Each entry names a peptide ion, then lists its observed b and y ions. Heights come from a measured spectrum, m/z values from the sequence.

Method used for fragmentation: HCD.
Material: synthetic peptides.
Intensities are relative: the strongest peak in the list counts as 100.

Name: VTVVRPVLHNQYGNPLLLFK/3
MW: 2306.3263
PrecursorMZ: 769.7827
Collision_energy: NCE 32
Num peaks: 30
147.113 18 y1
201.123 16 b2
294.181 35 y2
407.265 17 y3
501.316 14 b9²⁺
520.349 9 y4
555.361 8 b5
558.338 27 b10²⁺
622.367 30 b11²⁺
703.899 11 b12²⁺
722.391 4 y12²⁺
730.486 14 y6
732.410 6 b13²⁺
751.482 11 b7
789.431 100 b14²⁺
837.957 15 b15²⁺
844.529 3 y7
864.567 43 b8
894.499 34 b16²⁺
901.551 18 y8
951.041 17 b17²⁺
1001.625 18 b9
1004.578 2 y17²⁺
1007.583 5 b18²⁺
1054.112 6 y18²⁺
1064.614 18 y9
1104.636 3 y19²⁺
1115.668 5 b10
1192.672 5 y10
1306.715 8 y11

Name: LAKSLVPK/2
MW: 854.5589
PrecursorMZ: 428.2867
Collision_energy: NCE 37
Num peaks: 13
147.113 21 y1
185.128 7 b2
244.166 100 y2
313.223 3 b3
336.226 4 y6²⁺
343.234 8 y3
371.745 4 y7²⁺
400.255 7 b4
513.340 8 b5
543.350 14 y5
612.408 6 b6
671.445 6 y6
742.482 5 y7

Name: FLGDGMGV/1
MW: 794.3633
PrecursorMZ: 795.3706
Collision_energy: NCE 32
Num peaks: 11
175.108 52 y2
261.160 100 b2
306.148 43 y3
318.181 35 b3
363.170 12 y4
433.208 30 b4
478.197 6 y5
535.218 29 y6
621.270 8 b6
648.302 10 y7
678.292 6 b7

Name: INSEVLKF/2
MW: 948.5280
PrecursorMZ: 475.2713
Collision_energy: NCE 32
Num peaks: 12
166.086 42 y1
228.134 47 b2
294.181 100 y2
315.166 9 b3
407.265 47 y3
418.729 6 y7²⁺
444.209 10 b4
506.334 22 y4
543.277 16 b5
635.376 11 y5
722.408 55 y6
836.451 72 y7

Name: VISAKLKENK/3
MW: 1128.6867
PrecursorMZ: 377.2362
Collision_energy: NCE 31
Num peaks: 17
131.081 18 y2²⁺
147.113 20 y1
213.160 10 b2
261.156 19 y2
371.229 9 b4
380.240 24 y6²⁺
390.198 10 y3
415.758 18 y7²⁺
459.274 100 y8²⁺
492.298 2 b9²⁺
499.324 2 b5
515.816 29 y9²⁺
518.293 16 y4
631.377 31 y5
759.472 15 y6
830.509 6 y7
917.541 6 y8

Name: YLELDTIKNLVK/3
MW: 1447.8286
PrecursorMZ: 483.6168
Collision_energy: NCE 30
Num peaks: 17
147.113 50 y1
246.181 10 y2
277.155 19 b2
359.265 6 y3
406.197 5 b3
408.271 14 y7²⁺
465.785 19 y8²⁺
473.308 10 y4
522.327 40 y9²⁺
586.848 100 y10²⁺
601.403 23 y5
643.390 62 y11²⁺
714.487 9 y6
815.535 12 y7
930.562 28 y8
1043.646 11 y9
1172.688 2 y10

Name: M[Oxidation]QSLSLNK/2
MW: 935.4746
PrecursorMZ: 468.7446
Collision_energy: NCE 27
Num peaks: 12
147.113 15 y1
261.156 36 y2
276.101 41 b2
363.133 12 b3
374.240 17 y3
461.272 44 y4
476.217 3 b4
563.249 5 b5
574.356 29 y5
661.388 100 y6
676.333 2 b6
789.446 13 y7

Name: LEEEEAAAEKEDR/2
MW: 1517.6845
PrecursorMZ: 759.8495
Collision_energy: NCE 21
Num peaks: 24
175.119 44 y1
243.134 26 b2
290.146 55 y2
372.177 18 b3
419.188 15 y3
501.219 16 b4
547.283 33 y4
574.265 26 y10²⁺
630.262 20 b5
638.786 100 y11²⁺
676.326 24 y5
701.299 19 b6
703.307 23 y12²⁺
747.363 40 y6
772.336 16 b7
818.400 52 y7
843.373 10 b8
889.437 44 y8
972.416 16 b9
1018.480 27 y9
1147.523 9 y10
1229.553 37 b11
1276.565 22 y11
1344.580 37 b12

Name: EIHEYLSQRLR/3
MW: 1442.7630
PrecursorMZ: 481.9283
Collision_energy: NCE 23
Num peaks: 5
175.119 6 y1
380.193 12 b3
468.275 24 y7²⁺
532.796 71 y8²⁺
601.325 100 y9²⁺

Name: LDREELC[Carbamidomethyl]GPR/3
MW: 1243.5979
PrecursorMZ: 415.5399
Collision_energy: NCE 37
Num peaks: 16
136.589 8 y2²⁺
175.119 59 y1
229.118 4 b2
245.116 3 y4²⁺
272.172 19 y2
329.193 83 y3
385.219 16 b3
489.224 100 y4
508.751 24 y8²⁺
514.262 18 b4
566.264 32 y9²⁺
602.308 15 y5
643.305 100 b5
731.350 5 y6
756.389 11 b6
860.393 10 y7

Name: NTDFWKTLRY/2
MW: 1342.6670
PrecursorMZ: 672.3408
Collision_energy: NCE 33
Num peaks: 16
182.081 17 y1
216.098 60 b2
331.125 58 b3
338.182 16 y2
433.748 8 y6²⁺
451.266 15 y3
478.193 19 b4
507.282 22 y7²⁺
552.314 80 y4
564.795 27 y8²⁺
581.804 11 b9²⁺
615.319 39 y9²⁺
680.409 100 y5
866.488 89 y6
1013.557 51 y7
1128.584 47 y8